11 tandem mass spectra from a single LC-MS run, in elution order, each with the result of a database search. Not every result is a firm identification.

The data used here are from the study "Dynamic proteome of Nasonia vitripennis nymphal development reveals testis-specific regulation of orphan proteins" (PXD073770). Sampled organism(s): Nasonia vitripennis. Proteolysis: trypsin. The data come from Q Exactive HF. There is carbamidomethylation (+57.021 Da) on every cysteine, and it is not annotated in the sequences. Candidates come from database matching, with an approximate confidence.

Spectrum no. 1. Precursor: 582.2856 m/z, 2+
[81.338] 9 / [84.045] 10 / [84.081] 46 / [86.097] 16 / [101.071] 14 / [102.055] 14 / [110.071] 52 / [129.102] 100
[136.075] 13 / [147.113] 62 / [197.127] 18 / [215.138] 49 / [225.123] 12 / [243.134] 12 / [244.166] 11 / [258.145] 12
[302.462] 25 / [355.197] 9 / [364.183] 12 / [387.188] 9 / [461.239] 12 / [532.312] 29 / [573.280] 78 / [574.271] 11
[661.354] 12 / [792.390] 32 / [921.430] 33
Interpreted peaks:
84.045,Imm-E-H2O
84.081,Imm-K-NH3
86.097,Imm-L/I
101.071,Imm-Q
102.055,a1
129.102,y1-H2O
147.113,y1
215.138,a2
225.123,b2-H2O
243.134,b2
258.145,y2-H2O
387.188,y3-NH3
532.312,y4
573.280,prec-H2O^2
661.354,y5
792.390,y6
921.430,y7
Candidate sequences:
* ELEMEKQEK [95%]

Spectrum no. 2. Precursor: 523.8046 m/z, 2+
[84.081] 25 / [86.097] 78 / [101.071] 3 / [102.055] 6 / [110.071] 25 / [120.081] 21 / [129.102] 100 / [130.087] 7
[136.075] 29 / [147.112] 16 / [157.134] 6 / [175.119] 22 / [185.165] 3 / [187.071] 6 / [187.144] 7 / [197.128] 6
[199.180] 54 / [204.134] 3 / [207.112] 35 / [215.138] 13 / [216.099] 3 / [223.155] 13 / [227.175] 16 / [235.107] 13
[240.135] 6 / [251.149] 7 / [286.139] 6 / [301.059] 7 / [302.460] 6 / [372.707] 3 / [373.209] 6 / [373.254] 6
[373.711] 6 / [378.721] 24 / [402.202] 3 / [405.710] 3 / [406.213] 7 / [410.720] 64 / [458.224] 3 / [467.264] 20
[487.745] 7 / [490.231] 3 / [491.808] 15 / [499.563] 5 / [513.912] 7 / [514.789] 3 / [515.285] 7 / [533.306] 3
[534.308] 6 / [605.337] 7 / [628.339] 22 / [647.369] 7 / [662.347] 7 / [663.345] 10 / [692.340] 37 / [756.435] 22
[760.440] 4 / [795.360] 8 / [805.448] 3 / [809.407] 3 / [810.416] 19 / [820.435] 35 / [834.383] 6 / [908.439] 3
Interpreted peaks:
84.081,Imm-K-NH3
86.097,Imm-L/I
175.119,y1
199.180,a2
227.175,b2
373.254,y3
378.721,y7-CH4SO^2
402.202,y7-NH3^2
410.720,y7^2
467.264,y8^2
491.808,prec-CH4SO^2
515.285,prec-NH3^2
628.339,y6-CH4SO
692.340,y6
756.435,y7-CH4SO
820.435,y7
Candidate sequences:
* IIKGM[Oxidation]DVVR [70%]

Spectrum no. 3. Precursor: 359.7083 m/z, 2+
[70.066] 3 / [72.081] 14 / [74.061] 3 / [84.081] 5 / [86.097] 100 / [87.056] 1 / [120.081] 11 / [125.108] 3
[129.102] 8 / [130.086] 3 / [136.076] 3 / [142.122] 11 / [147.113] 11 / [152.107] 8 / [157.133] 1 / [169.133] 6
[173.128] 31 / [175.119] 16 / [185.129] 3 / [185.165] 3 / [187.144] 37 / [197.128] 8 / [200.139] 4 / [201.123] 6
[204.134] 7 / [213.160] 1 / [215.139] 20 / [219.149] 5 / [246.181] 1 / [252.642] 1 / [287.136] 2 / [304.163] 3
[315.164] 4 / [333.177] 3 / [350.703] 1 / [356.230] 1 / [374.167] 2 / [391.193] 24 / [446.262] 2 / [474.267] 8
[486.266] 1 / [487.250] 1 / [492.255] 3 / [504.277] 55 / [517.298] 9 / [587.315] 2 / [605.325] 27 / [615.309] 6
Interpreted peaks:
74.061,Imm-T
84.081,Imm-K-NH3
86.097,Imm-L/I
129.102,y1-H2O
130.086,y1-NH3
147.113,y1
187.144,a2
197.128,b2-H2O
204.134,y2
215.139,b2
252.642,y5^2
350.703,prec-H2O^2
486.266,y5-H2O
487.250,y5-NH3
504.277,y5
587.315,y6-H2O
605.325,y6
Candidate sequences:
* LTDGKGK [45%]

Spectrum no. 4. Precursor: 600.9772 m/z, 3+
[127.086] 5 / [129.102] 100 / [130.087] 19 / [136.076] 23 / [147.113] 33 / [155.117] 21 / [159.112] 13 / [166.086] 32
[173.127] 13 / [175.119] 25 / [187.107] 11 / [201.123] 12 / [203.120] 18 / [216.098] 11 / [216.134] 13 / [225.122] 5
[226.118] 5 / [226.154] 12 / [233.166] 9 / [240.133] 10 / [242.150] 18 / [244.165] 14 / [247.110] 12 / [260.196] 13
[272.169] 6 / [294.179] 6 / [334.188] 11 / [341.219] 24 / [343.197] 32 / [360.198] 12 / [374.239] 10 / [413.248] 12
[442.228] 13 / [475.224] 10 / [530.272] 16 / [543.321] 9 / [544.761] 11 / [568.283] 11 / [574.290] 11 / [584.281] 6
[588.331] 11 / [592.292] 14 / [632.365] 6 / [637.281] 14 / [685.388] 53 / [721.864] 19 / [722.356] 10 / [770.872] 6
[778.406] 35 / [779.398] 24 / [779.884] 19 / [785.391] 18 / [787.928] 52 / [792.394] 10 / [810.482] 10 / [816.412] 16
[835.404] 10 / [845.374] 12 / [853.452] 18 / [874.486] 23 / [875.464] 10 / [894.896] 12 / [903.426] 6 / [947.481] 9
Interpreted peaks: no ion series assigned
Candidate sequences: not identified

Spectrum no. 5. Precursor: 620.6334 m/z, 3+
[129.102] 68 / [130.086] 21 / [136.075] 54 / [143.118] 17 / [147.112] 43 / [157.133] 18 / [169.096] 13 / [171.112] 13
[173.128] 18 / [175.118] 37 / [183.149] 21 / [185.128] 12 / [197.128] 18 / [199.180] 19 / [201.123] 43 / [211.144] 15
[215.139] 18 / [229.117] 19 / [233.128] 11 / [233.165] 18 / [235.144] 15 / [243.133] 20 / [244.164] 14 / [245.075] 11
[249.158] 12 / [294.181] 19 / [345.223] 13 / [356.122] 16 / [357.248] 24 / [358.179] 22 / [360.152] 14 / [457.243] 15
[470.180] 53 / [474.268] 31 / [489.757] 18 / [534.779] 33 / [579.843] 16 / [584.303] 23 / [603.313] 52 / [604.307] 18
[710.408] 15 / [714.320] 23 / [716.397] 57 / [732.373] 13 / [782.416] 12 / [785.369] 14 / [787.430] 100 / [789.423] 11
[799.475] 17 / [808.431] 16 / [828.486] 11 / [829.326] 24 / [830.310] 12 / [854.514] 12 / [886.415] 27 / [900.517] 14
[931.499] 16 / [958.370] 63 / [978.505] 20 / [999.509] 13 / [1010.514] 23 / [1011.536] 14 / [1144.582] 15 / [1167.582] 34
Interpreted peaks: no ion series assigned
Candidate sequences: not identified

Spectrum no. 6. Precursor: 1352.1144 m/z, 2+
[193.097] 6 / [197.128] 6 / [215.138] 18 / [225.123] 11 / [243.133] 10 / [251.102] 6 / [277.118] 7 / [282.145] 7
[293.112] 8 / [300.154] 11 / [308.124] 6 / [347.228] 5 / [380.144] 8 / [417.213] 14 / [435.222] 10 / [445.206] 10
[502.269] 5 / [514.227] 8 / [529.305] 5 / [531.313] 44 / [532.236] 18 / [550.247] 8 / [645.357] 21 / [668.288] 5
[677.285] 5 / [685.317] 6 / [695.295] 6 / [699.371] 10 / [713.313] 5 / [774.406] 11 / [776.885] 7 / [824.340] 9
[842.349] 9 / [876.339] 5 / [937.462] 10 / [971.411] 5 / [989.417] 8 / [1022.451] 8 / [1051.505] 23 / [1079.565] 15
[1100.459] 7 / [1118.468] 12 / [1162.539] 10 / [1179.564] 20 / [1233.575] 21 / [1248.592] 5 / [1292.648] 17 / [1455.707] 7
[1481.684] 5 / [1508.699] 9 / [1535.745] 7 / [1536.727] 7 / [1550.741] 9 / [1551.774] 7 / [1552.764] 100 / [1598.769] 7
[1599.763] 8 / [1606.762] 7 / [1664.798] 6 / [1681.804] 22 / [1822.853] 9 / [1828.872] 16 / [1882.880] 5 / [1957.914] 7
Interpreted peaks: no ion series assigned
Candidate sequences: no confident match

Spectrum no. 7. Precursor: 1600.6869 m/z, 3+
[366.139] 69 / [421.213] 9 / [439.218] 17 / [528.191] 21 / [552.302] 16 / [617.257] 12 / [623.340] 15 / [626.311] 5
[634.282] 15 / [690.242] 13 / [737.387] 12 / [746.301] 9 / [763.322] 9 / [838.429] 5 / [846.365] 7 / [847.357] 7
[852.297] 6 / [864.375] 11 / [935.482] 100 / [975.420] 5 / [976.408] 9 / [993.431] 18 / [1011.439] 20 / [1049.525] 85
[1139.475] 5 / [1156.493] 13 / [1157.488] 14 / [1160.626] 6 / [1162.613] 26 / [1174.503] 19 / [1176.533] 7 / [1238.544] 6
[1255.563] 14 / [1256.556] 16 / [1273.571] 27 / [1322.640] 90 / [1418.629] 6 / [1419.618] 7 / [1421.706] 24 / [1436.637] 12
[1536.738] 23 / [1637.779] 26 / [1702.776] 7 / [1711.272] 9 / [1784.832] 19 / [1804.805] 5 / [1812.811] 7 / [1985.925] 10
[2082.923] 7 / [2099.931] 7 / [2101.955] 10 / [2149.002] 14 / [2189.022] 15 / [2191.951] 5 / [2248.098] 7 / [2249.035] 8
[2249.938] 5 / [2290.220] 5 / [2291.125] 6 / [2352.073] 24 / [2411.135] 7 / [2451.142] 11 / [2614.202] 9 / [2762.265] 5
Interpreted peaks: no ion series assigned
Candidate sequences: no peptide assigned

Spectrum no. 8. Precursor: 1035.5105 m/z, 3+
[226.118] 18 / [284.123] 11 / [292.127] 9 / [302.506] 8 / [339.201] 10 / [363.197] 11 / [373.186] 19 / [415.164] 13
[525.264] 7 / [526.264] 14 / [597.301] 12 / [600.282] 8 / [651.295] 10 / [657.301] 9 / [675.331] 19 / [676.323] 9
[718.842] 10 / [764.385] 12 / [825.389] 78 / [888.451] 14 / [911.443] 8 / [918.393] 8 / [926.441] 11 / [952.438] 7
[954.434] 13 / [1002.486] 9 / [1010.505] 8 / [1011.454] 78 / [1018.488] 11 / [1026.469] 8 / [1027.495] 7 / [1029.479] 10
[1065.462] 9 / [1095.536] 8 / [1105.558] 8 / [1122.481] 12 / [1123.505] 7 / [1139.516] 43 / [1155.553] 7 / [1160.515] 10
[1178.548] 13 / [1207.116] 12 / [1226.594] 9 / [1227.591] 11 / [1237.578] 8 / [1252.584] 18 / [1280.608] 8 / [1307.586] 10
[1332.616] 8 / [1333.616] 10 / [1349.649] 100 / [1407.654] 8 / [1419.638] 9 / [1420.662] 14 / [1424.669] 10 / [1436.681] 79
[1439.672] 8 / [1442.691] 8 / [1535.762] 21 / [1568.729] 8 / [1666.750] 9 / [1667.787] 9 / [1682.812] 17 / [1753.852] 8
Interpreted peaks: no ion series assigned
Candidate sequences: no reliable match

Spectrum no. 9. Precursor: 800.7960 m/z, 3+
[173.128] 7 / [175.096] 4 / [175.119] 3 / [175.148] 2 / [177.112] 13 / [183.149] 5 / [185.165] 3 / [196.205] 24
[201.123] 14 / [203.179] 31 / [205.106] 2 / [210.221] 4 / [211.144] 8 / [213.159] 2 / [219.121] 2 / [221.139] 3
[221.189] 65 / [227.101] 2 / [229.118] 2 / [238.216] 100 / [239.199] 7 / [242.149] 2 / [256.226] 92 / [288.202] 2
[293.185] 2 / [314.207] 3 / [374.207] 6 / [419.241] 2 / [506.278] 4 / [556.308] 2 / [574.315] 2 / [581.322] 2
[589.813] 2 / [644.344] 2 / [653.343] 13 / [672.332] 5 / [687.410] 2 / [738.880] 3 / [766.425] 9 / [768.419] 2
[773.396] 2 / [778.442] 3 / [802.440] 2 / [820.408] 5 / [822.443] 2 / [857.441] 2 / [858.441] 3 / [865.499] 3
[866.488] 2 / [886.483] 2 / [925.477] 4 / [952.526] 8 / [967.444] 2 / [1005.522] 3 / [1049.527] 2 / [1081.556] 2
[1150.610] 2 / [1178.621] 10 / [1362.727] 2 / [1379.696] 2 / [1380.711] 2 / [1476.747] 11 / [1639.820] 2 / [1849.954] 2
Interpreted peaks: no ion series assigned
Candidate sequences: no confident match

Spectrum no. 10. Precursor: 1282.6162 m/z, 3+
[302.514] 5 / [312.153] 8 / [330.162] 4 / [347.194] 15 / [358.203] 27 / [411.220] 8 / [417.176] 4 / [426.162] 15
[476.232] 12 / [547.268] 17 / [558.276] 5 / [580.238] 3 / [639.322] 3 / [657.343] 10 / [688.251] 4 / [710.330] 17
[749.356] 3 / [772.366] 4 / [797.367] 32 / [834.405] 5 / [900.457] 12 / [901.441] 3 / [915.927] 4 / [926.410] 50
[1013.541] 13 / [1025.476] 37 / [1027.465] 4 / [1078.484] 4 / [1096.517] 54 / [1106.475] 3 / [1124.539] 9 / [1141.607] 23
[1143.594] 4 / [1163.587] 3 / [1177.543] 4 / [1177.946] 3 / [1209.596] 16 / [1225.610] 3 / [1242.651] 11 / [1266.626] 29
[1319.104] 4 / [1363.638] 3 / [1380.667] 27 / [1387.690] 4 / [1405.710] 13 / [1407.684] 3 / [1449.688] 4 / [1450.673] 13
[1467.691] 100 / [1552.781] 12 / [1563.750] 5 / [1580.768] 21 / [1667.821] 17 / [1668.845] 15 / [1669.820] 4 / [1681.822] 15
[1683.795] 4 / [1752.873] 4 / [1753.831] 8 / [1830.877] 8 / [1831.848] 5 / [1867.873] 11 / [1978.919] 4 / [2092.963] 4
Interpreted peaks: no ion series assigned
Candidate sequences: no reliable match
Part of the spectrum fits: IESVEVDKLQTYFDYFDATISNGLAVESYAEAEK [z=3] - y3 347.194, y4 476.232, y5 547.268, b5 558.276, b6 657.343, y6 710.330, y7 797.367, y8 926.410, y9 1025.476, y10 1096.517, b10 1141.607, y11 1209.596, b11 1242.651, y12 1266.626, y13 1380.667, y14 1467.691, b13 1552.781, b14 1667.821, y16 1681.822, y17 1752.873, b15 1830.877, b17 2092.963

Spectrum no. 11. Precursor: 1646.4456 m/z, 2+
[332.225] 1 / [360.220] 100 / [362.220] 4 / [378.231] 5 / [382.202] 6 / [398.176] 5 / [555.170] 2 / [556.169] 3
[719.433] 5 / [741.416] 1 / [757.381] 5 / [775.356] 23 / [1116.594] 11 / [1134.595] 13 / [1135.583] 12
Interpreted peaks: no ion series assigned
Candidate sequences: no peptide assigned